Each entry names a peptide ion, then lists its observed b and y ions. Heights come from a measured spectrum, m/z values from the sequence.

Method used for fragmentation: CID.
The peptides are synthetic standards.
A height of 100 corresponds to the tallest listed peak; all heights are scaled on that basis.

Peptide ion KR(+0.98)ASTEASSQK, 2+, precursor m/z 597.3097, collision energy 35
275.171 3 y2
286.187 2 b2
357.224 1 b3
362.203 5 y3
373.196 2 b7 2+
419.201 1 y8 2+
444.257 3 b4
449.235 7 y4
520.273 20 y5
524.257 8 b10 2+
533.262 14 y10 2+
649.315 4 y6
674.347 5 b6
745.384 3 b7
750.363 4 y7
832.416 4 b8
837.395 22 y8
908.432 100 y9
919.448 2 b9
1047.506 5 b10
1065.517 30 y10

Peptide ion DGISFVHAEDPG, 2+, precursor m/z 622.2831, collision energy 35
286.140 8 b3
288.119 17 y3
373.172 4 b4
417.162 1 y4
479.717 4 y9 2+
488.199 3 y5
520.240 4 b5
536.259 10 y10 2+
564.770 3 y11 2+
584.767 36 b11 2+
724.326 15 y7
756.367 4 b7
827.405 3 b8
871.394 12 y8
956.447 42 b9
958.427 49 y9
1071.510 100 y10

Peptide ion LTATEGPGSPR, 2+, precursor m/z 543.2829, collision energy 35
175.119 4 y1
215.139 13 b2
257.143 3 y5 2+
272.172 36 y2
285.653 2 y6 2+
286.176 2 b3
350.175 2 y7 2+
359.204 17 y3
387.224 10 b4
400.698 4 y8 2+
416.225 3 y4
436.217 34 y9 2+
486.741 18 y10 2+
513.278 54 y5
516.266 68 b5
570.299 100 y6
573.288 11 b6
670.341 5 b7
699.342 34 y7
727.362 10 b8
800.390 34 y8
814.394 17 b9
871.427 49 y9
911.447 2 b10
972.474 3 y10

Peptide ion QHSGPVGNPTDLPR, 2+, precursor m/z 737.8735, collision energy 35
266.125 8 b2
272.172 18 y2
332.164 3 b7 2+
353.157 5 b3
385.256 100 y3
389.186 1 b8 2+
406.717 3 y7 2+
410.178 4 b4
435.227 2 y8 2+
484.762 3 y9 2+
500.283 10 y4
533.288 7 y10 2+
545.749 50 b11 2+
561.799 14 y11 2+
601.330 4 y5
602.291 4 b12 2+
605.315 16 y12 2+
606.299 14 b6
650.818 4 b13 2+
663.321 7 b7
673.844 47 y13 2+
698.383 65 y6
777.364 8 b8
812.426 14 y7
869.448 59 y8
968.516 1 y9
975.464 4 b10
1065.569 21 y10
1090.491 37 b11
1122.590 31 y11
1203.575 8 b12
1209.622 69 y12
1300.628 4 b13
1346.681 3 y13

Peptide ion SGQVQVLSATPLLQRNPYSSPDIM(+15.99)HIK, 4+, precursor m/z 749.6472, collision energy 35
273.119 11 b3
329.191 2 y5 2+
372.188 13 b4
397.256 2 y3
402.866 2 y10 3+
473.231 2 y12 3+
478.747 5 y8 2+
500.246 9 b5
522.263 3 y9 2+
525.265 2 y13 3+
544.291 3 y4
567.951 2 y14 3+
599.315 24 b6
603.795 2 y10 2+
643.340 3 y16 3+
652.321 11 y11 2+
657.375 7 y5
675.691 57 y17 3+
709.343 64 y12 2+
712.399 17 b7
733.053 38 y19 3+
762.063 19 y20 3+
772.402 4 y6
787.393 13 y13 2+
789.952 4 b15 2+
799.431 90 b8
832.781 88 y22 3+
846.973 6 b16 2+
851.422 9 y14 2+
869.455 98 y7
870.468 40 b9
875.467 100 y23 3+
895.500 5 b17 2+
907.965 8 y15 2+
908.490 62 y24 3+
912.797 5 b25 3+
951.176 5 y25 3+
956.487 7 y8
964.507 5 y16 2+
970.183 3 y26 3+
971.516 8 b10
977.031 4 b18 2+
1013.033 69 y17 2+
1020.547 2 b19 2+
1043.519 15 y9
1064.063 12 b20 2+
1099.075 7 y19 2+
1142.591 13 y20 2+
1181.652 2 b12
1199.133 6 y21 2+
1248.668 4 y22 2+

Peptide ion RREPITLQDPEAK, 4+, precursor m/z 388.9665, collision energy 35
147.113 2 y1
218.150 3 y2
222.626 42 y4 2+
251.817 2 b6 3+
280.140 12 y5 2+
326.698 7 b5 2+
332.198 100 b8 3+
344.169 10 y6 2+
347.193 3 y3
377.222 23 b6 2+
402.891 1 b10 3+
433.764 66 b7 2+
442.252 25 b3
444.245 69 y4
445.905 8 b11 3+
466.253 11 y12 3+
469.584 5 b12 3+
497.793 23 b8 2+
555.307 56 b9 2+
556.303 11 y10 2+
559.272 51 y5
687.331 5 y6